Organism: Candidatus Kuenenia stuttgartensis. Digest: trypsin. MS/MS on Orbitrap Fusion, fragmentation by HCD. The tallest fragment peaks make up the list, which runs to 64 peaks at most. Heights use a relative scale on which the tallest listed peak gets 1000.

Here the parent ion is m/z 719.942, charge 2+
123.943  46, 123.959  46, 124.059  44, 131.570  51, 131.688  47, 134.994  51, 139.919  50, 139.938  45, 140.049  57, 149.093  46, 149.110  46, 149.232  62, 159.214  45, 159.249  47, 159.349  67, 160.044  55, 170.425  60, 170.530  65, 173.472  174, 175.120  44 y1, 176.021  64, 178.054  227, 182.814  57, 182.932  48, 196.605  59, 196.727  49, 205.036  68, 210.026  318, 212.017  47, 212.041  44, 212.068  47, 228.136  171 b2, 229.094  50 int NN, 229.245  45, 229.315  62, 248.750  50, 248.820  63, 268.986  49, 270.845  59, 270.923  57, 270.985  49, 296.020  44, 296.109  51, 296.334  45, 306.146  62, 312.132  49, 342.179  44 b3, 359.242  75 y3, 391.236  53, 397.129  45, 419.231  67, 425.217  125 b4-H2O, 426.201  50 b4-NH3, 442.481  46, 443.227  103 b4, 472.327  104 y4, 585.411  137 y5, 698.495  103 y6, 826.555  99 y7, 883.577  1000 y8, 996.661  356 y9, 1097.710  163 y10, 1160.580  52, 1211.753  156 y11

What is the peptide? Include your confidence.
INNTIGQILLALR
Assignment confidence: firm, 99%
Alternative assignments: n/a